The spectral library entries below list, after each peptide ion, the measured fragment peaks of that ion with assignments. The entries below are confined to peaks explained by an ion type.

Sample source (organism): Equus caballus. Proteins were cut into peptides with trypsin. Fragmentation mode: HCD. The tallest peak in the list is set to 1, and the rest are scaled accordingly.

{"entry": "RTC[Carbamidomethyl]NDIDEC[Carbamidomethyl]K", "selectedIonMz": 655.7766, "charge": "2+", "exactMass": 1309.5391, "masses": [147.1131, 217.0813, 229.1189, 245.0768, 272.0726, 289.1335, 290.0818, 290.1170, 307.1436, 324.1322, 418.1764, 436.1848, 532.2314, 551.2143, 630.2317, 646.7671, 647.2576, 664.3019, 760.3440, 857.3561, 858.3435, 875.3684, 976.4141, 987.3829, 1004.4100, 1136.4419, 1164.4424], "heights": [0.253, 0.017, 0.020, 0.088, 0.018, 0.092, 0.030, 0.105, 0.580, 0.061, 0.240, 0.113, 0.077, 0.092, 0.163, 0.016, 0.914, 0.095, 0.173, 0.020, 0.185, 1.000, 0.205, 0.026, 0.401, 0.114, 0.088], "annotation": ["y1", "int(DE-28)", "int(DI)", "int(DE)", "int(EC[Carbamidomethyl]-18)", "y2-18", "int(EC[Carbamidomethyl])", "y2-17", "y2", "b5^2", "y3-18", "y3", "b4", "y4", "b5-17", "precursor-18^2", "b5", "y5", "b6", "b7-18", "b7-17", "b7", "a8", "b8-17", "b8", "y9-18", "b9"]}
Probability correct: 99%

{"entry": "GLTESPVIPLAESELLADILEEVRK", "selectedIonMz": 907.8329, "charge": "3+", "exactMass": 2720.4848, "masses": [143.1177, 147.1126, 157.0964, 169.1334, 171.1124, 183.1493, 185.0919, 197.1286, 203.1031, 211.1441, 213.0874, 215.1383, 231.0979, 254.1500, 266.1497, 272.1600, 282.1814, 284.1609, 300.1193, 310.2133, 318.1291, 383.1928, 402.2822, 411.2230, 470.2257, 498.2581, 531.3254, 660.3703, 773.4476, 886.5333, 914.5110, 954.5135, 963.0354, 1001.5633, 1072.6034, 1185.6799, 1298.7678, 1427.8030, 1514.8370, 1515.8463, 1643.8854, 1714.9268, 1925.0677], "heights": [0.520, 0.091, 0.070, 0.562, 0.202, 0.364, 0.179, 1.000, 0.079, 0.324, 0.178, 0.088, 0.255, 0.248, 0.101, 0.206, 0.192, 0.372, 0.086, 0.215, 0.100, 0.238, 0.075, 0.303, 0.198, 0.094, 0.083, 0.077, 0.182, 0.353, 0.082, 0.074, 0.549, 0.343, 0.569, 0.500, 0.278, 0.084, 0.234, 0.237, 0.206, 0.104, 0.668], "annotation": ["a2", "y1", "int(SP-28)", "int(PV-28)", "b2", "int(IP-28)", "int(SP)", "int(PV)", "int(TE-28)", "int(IP)", "int(TE-18)", "int(LT)", "int(TE)", "b3-18", "int(SPV-18)", "b3", "int(PLA)", "int(SPV)", "int(TES-18)", "int(PVI)", "int(TES)", "b4-18", "y3", "int(PLAE)", "b5-18", "int(PLAES)", "y4", "y5", "y6", "y7", "y16^2", "y17-17^2", "y17^2", "y8", "y9", "y10", "y11", "y12", "y13", "y13 M+1", "y14", "y15", "y17"]}
Probability correct: 99%

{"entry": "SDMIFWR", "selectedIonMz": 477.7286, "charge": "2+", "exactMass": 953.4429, "masses": [158.0924, 159.0916, 175.0713, 175.1189, 203.0662, 217.1368, 219.0795, 245.1321, 247.0744, 306.1603, 316.0961, 334.1070, 334.1544, 344.1716, 361.1982, 392.1993, 491.2420, 508.2667, 621.3508, 752.3912, 867.4169], "heights": [0.100, 0.560, 0.201, 0.500, 0.349, 0.260, 0.053, 0.056, 0.046, 0.108, 0.067, 0.094, 0.126, 0.229, 0.215, 0.040, 0.119, 1.000, 0.719, 0.489, 0.065], "annotation": ["y1-17", "W immonium", "a2", "y1", "b2", "int(MI-28)", "int(DM-28)", "int(MI)", "int(DM)", "int(FW-28)", "b3-18", "b3", "int(FW)", "y2-17", "y2", "int(MIF)", "y3-17", "y3", "y4", "y5", "y6"]}
Probability correct: 99%

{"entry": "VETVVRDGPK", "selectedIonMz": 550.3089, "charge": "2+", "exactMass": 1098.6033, "masses": [147.1127, 201.1235, 229.1180, 301.1871, 312.1558, 330.1668, 416.2134, 436.2537, 491.7699, 500.7754, 572.3156, 671.3848, 770.4537, 799.4324, 856.4586, 871.4991, 1000.5428], "heights": [0.141, 0.827, 0.529, 0.490, 0.131, 0.132, 0.059, 0.151, 0.158, 0.202, 0.184, 0.504, 0.262, 0.231, 0.138, 1.000, 0.310], "annotation": ["y1", "a2", "b2", "y3", "b3-18", "b3", "y4", "y8^2", "y9-18^2", "y9^2", "y5", "y6", "y7", "b7", "b8", "y8", "y9"]}
Probability correct: 99%